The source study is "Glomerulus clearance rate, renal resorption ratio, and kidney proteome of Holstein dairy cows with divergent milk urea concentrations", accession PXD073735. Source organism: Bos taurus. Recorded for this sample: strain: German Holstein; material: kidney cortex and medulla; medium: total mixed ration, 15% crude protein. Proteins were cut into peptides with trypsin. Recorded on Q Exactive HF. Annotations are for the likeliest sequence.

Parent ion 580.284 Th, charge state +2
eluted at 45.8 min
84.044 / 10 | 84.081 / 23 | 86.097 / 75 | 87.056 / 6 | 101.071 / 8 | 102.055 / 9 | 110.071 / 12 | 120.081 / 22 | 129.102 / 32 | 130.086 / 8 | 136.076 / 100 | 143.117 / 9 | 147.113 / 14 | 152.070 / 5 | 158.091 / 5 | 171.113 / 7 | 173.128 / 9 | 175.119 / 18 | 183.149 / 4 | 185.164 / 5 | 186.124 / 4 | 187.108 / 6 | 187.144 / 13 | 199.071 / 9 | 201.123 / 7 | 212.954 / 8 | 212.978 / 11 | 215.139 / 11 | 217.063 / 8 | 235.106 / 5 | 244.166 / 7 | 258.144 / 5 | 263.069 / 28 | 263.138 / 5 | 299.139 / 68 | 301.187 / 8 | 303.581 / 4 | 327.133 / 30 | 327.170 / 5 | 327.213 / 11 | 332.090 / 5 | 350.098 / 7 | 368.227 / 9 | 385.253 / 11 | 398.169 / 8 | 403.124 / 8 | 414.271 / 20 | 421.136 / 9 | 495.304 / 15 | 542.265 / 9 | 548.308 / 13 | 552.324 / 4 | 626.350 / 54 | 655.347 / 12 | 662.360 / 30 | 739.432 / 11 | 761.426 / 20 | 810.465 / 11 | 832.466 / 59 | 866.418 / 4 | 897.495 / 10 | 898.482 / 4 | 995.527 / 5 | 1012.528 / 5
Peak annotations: 147.11 y1, 244.17 y2, 301.19 y3, 414.27 y4, 626.35 y6, 739.43 y7, 810.47 y8, 897.50 y9, 1012.53 y10, 263.07 b2, 350.10 b3, 421.14 b4, 129.10 y1-H2O, 130.09 y1-NH3, 199.07 b2-CH4SO, 332.09 b3-H2O, 403.12 b4-H2O, 84.08 immonium K-NH3, 86.10 immonium L/I
Likeliest peptide: M(ox)DSAIPDLGPK - 99%
PTMs: oxidation on M1
Formula: C49H82N12O18S
Explained intensity: 35%
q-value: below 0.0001
Protein: TBC1 domain family member 24 (TBC1D24, Q29RJ2)
Residues: 15-25
Stretches of unproven order: P6-D7
Likely co-fragmented peptide: YYAVNYPLR, charge 2, m/z 579.80; its peaks: 175.12 y1, 327.13 b2, 385.25 y3, 398.17 b3, 662.36 y5, 761.43 y6, 832.47 y7, 995.53 y8